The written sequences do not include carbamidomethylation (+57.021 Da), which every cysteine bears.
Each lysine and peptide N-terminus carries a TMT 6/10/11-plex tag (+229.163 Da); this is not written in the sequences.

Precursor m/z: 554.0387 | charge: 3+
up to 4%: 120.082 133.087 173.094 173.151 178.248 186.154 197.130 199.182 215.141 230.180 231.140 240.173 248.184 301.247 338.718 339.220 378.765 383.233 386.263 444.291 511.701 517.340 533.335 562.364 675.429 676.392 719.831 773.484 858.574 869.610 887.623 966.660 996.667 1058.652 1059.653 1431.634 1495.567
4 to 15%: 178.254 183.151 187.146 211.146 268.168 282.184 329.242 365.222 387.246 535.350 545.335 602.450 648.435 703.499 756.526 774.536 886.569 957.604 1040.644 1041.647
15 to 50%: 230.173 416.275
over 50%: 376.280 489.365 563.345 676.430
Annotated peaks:
mz,ion
376.28,y1+
489.37,y2+
602.45,y3+
703.50,y4+
774.54,y5+
887.62,y6+
329.24,b1+
416.28,b2+
563.35,b3+
676.43,b4+
773.48,b5+
886.57,b6+
957.60,b7+
1058.65,b8+
756.53,y5-H2O+
378.77,y5-H2O++
869.61,y6-H2O+
966.66,y7-H2O+
545.34,b3-H2O+
1040.64,b8-H2O+
301.25,a1+
535.35,a3+
648.44,a4+
858.57,a6+
173.09,internal-AT
183.15,internal-LP-CO
187.15,internal-TL-CO
197.13,internal-TL-H2O
211.15,internal-LP
215.14,internal-TL
282.18,internal-PLA
383.23,internal-PLAT
120.08,imm F
230.17,intact tag
Hits:
#1 VSFLPLATLLK: 99%
Modified residues: only the fixed ones
Chemical formula: C75[13C]8H140N14[15N]2O18
Explained intensity: 86%
Bonds covered: 10 of 10
Source protein: L-lactate permease (Dhaf_3390, B8G2Q8)
Residues: 340-350
Order not shown by the fragments: none

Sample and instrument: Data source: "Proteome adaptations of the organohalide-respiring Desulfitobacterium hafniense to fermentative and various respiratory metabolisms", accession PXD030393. The sample was sourced from Desulfitobacterium hafniense DCB-2. Recorded for this sample: strain: DCB-2; material: cells; extract: OFF-Gel peptide fraction; fraction: 12. Enzyme: trypsin. Instrument: Orbitrap Fusion Lumos; fragmentation: HCD.